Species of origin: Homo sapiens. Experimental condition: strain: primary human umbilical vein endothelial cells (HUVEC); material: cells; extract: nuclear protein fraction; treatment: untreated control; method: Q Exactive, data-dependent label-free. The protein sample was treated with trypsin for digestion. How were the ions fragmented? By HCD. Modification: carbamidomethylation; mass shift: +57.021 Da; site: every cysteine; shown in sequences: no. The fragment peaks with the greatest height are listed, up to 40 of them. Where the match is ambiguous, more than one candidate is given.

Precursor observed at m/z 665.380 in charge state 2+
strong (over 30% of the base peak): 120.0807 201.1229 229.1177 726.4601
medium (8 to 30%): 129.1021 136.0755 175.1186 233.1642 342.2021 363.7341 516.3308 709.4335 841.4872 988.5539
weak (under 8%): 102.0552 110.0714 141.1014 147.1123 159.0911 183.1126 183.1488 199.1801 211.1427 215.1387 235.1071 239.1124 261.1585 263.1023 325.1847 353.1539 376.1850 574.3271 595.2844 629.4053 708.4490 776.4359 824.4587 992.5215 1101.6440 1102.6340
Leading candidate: DLLFDPLGGVKR
Conf.: almost certain, 99%
Cleavages seen: 6 of 11; Protein: Zinc finger CCCH domain-containing protein 7B (ZC3H7B, Q9UGR2); Organism: Homo sapiens; Order not shown by the fragments: D1-L2, L7-K11
Labelled peaks:
120.0807	imm(F)
175.1186	y1
183.1488	int. PL-CO
201.1229	a2
211.1427	int. PL
229.1177	b2
233.1642	int. LF-CO
235.1071	int. FD-CO
261.1585	int. LF
263.1023	int. FD
325.1847	int. PLGG
342.2021	b3
363.7341	y7(2+)
376.1850	int. LFD
629.4053	y6
709.4335	y7-NH3
726.4601	y7
824.4587	y8-NH3
841.4872	y8
988.5539	y9
1101.6440	y10